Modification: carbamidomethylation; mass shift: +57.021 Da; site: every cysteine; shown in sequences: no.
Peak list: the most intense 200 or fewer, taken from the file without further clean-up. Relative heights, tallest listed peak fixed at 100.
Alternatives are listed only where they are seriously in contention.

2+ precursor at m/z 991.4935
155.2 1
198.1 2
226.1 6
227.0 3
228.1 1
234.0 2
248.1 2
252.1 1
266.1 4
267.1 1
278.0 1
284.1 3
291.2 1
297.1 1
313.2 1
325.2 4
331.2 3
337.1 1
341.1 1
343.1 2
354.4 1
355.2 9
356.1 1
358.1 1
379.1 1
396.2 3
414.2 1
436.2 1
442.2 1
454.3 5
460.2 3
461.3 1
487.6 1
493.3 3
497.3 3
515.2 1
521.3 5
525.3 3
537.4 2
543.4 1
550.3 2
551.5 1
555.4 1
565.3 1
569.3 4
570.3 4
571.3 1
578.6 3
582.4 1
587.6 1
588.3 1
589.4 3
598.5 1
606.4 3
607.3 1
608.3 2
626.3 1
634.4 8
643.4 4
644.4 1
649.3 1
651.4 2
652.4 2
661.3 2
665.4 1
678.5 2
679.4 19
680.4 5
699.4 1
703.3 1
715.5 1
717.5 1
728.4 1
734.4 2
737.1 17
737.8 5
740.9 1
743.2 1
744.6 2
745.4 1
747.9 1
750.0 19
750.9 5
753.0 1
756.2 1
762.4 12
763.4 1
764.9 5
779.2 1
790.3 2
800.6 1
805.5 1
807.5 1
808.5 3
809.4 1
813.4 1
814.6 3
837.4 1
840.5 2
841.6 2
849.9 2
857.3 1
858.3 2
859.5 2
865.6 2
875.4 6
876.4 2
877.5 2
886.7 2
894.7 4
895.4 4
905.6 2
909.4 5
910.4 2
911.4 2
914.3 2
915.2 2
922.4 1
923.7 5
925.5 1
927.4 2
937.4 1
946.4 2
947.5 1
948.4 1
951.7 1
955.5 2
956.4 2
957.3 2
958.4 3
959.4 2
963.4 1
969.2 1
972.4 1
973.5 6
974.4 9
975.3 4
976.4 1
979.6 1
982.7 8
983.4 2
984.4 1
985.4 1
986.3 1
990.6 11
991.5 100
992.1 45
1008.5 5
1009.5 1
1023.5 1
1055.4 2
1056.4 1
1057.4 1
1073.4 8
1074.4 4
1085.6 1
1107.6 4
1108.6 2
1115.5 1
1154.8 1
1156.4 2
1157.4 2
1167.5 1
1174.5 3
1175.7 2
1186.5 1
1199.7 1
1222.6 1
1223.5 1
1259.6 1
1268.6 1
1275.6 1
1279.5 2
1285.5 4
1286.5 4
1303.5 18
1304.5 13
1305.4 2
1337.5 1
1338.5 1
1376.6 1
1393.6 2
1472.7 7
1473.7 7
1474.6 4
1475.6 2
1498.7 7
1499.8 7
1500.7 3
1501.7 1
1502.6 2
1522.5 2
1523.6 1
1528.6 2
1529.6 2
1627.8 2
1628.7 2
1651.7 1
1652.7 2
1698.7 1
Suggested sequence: K(+8.01)GHEENGDVVTEPQVAEK(+8.01)
Certainty: very strong, 99%
Molecular formula: C70[13C]12H132N20[15N]4O32
Precursor error: +0.1 ppm
Share of listed intensity explained: 29%
Bond coverage: 15 of 17
Annotated peaks:
m/z 155.2: y1
m/z 284.1: y2
m/z 355.2: y3
m/z 454.3: y4
m/z 582.4: y5
m/z 679.4: y6
m/z 808.5: y7
m/z 909.4: y8
m/z 1008.5: y9
m/z 1107.6: y10
m/z 1222.6: y11
m/z 1393.6: y13
m/z 1651.7: y15
m/z 331.2: b3
m/z 460.2: b4
m/z 589.4: b5
m/z 703.3: b6
m/z 875.4: b8
m/z 974.4: b9
m/z 1073.4: b10
m/z 1174.5: b11
m/z 1303.5: b12
m/z 1528.6: b14
m/z 1627.8: b15
m/z 814.6: b15++
m/z 1698.7: b16
m/z 266.1: y2-H2O
m/z 565.3: y5-NH3
m/z 661.3: y6-H2O
m/z 313.2: b3-H2O
m/z 442.2: b4-H2O
m/z 857.3: b8-H2O
m/z 858.3: b8-NH3
m/z 956.4: b9-H2O
m/z 1055.4: b10-H2O
m/z 1156.4: b11-H2O
m/z 1285.5: b12-H2O
m/z 1286.5: b12-NH3
m/z 1275.6: a12
m/z 982.7: precursor-H2O++
m/z 356.1: y3 isotope
m/z 461.3: b4 isotope
m/z 680.4: y6 isotope
m/z 809.4: y7 isotope
m/z 876.4: b8 isotope
m/z 910.4: y8 isotope
m/z 975.3: b9 isotope
m/z 1009.5: y9 isotope
m/z 1074.4: b10 isotope
m/z 1108.6: y10 isotope
m/z 1157.4: b11-H2O isotope
m/z 1175.7: b11 isotope
m/z 1304.5: b12 isotope
m/z 1529.6: b14 isotope
m/z 1628.7: b15 isotope
m/z 1652.7: y15 isotope

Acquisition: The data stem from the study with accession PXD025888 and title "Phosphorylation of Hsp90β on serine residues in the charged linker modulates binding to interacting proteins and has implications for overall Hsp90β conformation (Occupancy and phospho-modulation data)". This sample is of Homo sapiens origin. These spectra were measured on Orbitrap Fusion. Expect fragment mass errors of up to 0.5 m/z.